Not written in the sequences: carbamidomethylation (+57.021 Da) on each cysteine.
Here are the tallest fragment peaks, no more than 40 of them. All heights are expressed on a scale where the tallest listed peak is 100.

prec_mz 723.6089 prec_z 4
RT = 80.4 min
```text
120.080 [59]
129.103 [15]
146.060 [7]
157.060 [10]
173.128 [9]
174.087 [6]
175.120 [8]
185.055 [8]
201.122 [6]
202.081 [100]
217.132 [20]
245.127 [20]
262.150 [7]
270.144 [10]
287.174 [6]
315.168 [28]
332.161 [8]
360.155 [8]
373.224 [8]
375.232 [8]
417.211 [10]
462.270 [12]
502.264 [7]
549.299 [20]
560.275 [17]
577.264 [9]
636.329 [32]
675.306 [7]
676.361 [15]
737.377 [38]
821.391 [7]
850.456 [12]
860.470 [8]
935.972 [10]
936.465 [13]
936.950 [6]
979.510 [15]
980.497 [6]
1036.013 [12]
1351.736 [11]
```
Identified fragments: 175.120 -> y(1) +R; 262.150 -> y(2) +S; 375.232 -> y(3) +L; 462.270 -> y(4) +S; 549.299 -> y(5) +S; 636.329 -> y(6) +S; 737.377 -> y(7) +T; 850.456 -> y(8) +L; 979.510 -> y(9) +E; 1351.736 -> y(12) +PFK; 676.361 -> y(12)++; 935.972 -> y(16)++; 1036.013 -> y(18)++ +SL; 202.081 -> b(2) +SN; 315.168 -> b(3) +I; 577.264 -> b(5) +FD; 821.391 -> b(7) +PF; 245.127 -> y(2)-NH3; 185.055 -> b(2)-NH3; 174.087 -> a(2); 287.174 -> a(3); 173.128 -> internal-SL-CO; 201.122 -> internal-SL; 332.161 -> internal-PFS; 360.155 -> internal-FDP; 373.224 -> internal-PFK; 502.264 -> internal-PFKE; 560.275 -> internal-PFSLD; 120.080 -> imm(F)
Best hit: SNIFDPFSLDVW[+3.9949]DPFKELTSSSLSR
Posterior probability: 0.85
Molecular formula: C131H195N31O43
Precursor mass error: +1.4 ppm
From protein: 17.6 kDa class I heat shock protein 2 (HSP17.6B, Q9ZW31)
Protein's organism: Arabidopsis thaliana
Precursor neutral mass: 2890.406 Da
Residues the ladder does not order: S1-N2, F4-D5, P6-F7, S8-L9, D10-D13, P14-K16

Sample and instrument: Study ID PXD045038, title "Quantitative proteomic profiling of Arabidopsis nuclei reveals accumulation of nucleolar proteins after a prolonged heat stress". Organism(s): Arabidopsis thaliana. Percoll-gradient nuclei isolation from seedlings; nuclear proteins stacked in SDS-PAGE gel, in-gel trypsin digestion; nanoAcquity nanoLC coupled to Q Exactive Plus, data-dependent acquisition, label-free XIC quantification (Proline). Conditions of this sample: strain: Col-0; material: seedling nuclei; time: 15-day-old seedlings; medium: MS medium with 1% sucrose; extract: nuclear protein extract. enzyme=trypsin. The instrument was Q Exactive Plus.